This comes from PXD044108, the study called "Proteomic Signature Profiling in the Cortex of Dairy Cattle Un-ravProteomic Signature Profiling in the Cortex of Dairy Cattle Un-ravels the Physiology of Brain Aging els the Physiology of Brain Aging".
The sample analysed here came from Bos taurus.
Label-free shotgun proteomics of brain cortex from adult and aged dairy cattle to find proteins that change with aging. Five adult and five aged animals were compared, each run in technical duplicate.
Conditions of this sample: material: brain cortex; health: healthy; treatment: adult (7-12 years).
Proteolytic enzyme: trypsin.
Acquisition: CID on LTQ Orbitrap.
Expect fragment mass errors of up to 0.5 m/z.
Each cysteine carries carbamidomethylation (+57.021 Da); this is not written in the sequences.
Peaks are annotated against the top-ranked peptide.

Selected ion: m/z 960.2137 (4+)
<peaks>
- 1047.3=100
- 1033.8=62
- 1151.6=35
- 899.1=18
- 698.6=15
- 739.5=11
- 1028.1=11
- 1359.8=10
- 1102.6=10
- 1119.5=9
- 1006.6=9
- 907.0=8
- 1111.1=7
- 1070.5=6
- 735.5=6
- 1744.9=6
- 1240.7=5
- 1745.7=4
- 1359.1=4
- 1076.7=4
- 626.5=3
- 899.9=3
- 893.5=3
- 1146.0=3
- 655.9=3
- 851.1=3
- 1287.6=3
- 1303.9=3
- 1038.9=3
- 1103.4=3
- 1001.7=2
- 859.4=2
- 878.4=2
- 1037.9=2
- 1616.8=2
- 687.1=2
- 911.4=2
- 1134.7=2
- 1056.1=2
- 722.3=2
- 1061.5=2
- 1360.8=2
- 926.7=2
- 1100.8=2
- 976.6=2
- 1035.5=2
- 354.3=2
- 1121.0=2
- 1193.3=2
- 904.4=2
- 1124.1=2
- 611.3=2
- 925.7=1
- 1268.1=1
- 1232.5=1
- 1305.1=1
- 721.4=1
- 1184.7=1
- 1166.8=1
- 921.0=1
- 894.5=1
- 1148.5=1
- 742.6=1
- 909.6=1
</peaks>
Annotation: 1047.3: y19^2 | 1033.8: y29^3 | 1151.6: y33^3 | 899.1: y16^2 | 698.6: y19^3 | 739.5: b8 | 1359.8: y25^2 | 1119.5: b12 | 907.0: y25^3 | 1111.1: y20^2 | 1744.9: b18 | 1745.7: b18+i | 893.5: b10 | 1287.6: b14 | 1616.8: b17 | 894.5: b10+i
Sequence: EGAQPGAQPGPEPAAEEQPQAPEQFEEAAAHSTPVRK via the M+1 peak
Certainty: 85%
Modifications: none
Chemical formula: C164H250N48O59
Calculated monoisotopic mass: 3835.8038 Da
Intensity explained: 69%
Backbone bonds with an ion: 8 of 36
Protein's organism: Bos taurus
Measured neutral mass: 3836.826 Da (M+1 peak)